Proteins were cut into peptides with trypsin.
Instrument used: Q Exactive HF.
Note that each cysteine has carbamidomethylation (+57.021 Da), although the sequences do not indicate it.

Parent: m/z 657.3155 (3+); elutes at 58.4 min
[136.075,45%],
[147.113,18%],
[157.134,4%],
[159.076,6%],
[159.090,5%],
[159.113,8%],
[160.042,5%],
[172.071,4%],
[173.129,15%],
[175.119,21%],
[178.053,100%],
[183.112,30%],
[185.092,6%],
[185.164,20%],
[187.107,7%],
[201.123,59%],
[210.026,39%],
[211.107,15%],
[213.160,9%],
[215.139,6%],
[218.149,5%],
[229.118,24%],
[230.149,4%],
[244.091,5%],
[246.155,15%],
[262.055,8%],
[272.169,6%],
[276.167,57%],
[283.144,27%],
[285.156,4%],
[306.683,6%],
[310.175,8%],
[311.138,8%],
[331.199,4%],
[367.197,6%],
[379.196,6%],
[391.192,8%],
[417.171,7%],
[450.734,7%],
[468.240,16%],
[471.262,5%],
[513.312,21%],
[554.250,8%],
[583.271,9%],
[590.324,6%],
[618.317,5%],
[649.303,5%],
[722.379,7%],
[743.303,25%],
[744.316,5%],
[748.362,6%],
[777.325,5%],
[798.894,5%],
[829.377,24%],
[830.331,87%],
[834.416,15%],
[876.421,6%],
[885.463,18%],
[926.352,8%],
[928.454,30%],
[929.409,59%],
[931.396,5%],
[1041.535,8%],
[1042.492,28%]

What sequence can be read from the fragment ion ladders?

Since the precursor at m/z 657.3155 has charge 3+, its neutral mass is 1968.925 Da.

y series from the C-terminal end, starting value H2O + H+ (19.018):
y1 147.113: +128.095 = K
y2 310.175: +163.062 = Y
y3 367.197: +57.022 = G
y4 468.240: +101.043 = T
y5 583.271: +115.031 = D
y6 743.303: +160.032 = C(+57.02)
y7 830.331: +87.028 = S
y8 929.409: +99.078 = V
y9 1042.492: +113.083 = L/I
From the last y ion up to MH+: 927.44 = residues not identified by this step

b series, read from the N-terminus, starting from a proton (1.007):
b2 311.138: +310.131 = possibly F + Y
b 829.377: +518.239 = residues not identified by this step
b 928.454: +99.077 = V
b 1041.535: +113.081 = L/I

These singly charged ions give only part of the sequence: (310.131 Da)(518.239 Da)VLVSCDTGYK. L = Leu or Ile.

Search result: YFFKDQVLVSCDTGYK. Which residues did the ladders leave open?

The gap of 310.131 is YF, calculated 310.132.
The gap of 518.239 is FKDQ, calculated 518.249.
Whole peptide: calculated 1968.929 Da, measured 1968.925.

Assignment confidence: high
Peak identities:
imm Y	136.08
y(1)	147.11
a(2)	283.14
y(2)	310.18
b(2)	311.14
y(3)	367.20
y(4)	468.24
y(5)	583.27
y(6)	743.30
y(13)-NH3 2+	748.36
b(6)	829.38
y(7)	830.33
b(7)	928.45
y(8)	929.41
b(8)	1041.54
y(9)	1042.49